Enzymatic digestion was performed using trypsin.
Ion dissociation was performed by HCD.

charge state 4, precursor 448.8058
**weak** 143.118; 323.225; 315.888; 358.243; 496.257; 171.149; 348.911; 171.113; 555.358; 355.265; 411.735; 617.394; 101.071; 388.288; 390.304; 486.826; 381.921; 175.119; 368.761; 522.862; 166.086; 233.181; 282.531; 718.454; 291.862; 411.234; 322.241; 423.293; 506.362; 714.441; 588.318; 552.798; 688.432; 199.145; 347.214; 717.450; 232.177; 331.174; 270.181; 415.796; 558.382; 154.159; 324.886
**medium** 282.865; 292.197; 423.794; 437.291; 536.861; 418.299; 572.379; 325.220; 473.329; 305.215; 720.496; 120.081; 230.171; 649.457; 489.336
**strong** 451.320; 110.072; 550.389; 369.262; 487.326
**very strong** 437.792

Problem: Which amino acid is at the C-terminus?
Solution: Residue: lysine (K).

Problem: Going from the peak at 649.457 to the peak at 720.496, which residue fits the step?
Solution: With a residue mass of 71.037, alanine (A) matches the gap of 71.039.

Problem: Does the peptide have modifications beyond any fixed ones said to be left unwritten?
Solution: Yes, the following: a TMTpro tag on the N-terminus, a TMTpro tag on K1 and a TMTpro tag on K8.

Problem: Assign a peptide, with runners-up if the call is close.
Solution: (tmtpro)-K(tmtpro)HVVAVVK(tmtpro) (99%)

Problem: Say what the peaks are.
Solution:
- y1, 451.320
- y2, 550.389
- y3, 649.457
- y4, 720.496
- b1 2+, 369.262
- b2 2+, 437.792
- b2 3+, 292.197
- b3 2+, 487.326
- b3 3+, 325.220
- b4 2+, 536.861
- b4 3+, 358.243
- b5 2+, 572.379
- b5 3+, 381.921
- int VA-CO, 143.118
- int VA, 171.113
- int VV-CO, 171.149
- int VV, 199.145
- int VVA, 270.181
- Imm-H, 110.072
- whole tag, 305.215

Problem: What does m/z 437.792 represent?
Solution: Peak at m/z 437.792, assigned b2 2+: the first 2 residues (KH), charge 2+.